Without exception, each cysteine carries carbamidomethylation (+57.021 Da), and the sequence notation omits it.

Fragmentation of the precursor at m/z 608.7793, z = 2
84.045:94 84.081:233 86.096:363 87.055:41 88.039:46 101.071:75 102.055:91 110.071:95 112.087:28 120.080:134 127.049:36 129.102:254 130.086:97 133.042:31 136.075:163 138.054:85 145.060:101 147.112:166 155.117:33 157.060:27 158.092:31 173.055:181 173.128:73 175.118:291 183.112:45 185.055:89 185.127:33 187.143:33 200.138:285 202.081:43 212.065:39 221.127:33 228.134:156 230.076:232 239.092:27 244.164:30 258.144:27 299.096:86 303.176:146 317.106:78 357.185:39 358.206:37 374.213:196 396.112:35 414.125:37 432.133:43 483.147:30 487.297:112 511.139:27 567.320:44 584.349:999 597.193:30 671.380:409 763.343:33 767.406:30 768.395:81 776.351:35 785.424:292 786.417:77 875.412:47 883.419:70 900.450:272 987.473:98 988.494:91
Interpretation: DGGSDNSPLAQR (firm)
Chemical formula: C47H77N17O21
Monoisotopic mass: 1215.5480 Da
Bond coverage: 10 of 11
Taxon: Mytilus edulis
Peak identities: imm(Q-NH3) at 84.045; imm(L/I) at 86.096; imm(N) at 87.055; a1 at 88.039; imm(Q) at 101.071; imm(R-NH3) at 112.087; a2 at 145.060; y1-NH3 at 158.092; b2 at 173.055; y1 at 175.118; int. LA at 185.127; a3 at 202.081; b3-H2O at 212.065; b3 at 230.076; b4-H2O at 299.096; y2 at 303.176; b4 at 317.106; y3-NH3 at 357.185; y3 at 374.213; b5-H2O at 414.125; b5 at 432.133; y4 at 487.297; y5-NH3 at 567.320; y5 at 584.349; y6 at 671.380; y7-H2O at 767.406; y7-NH3 at 768.395; y7 at 785.424; y8-NH3 at 883.419; y8 at 900.450; y9 at 987.473

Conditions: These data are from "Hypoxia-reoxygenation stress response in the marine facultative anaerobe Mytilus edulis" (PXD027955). The sample was obtained from Mytilus edulis. The sample: material: digestive gland mitochondria; extract: phosphoprotein enrichment; treatment: normoxic control. Protease for the digest: trypsin. Instrument | Q Exactive.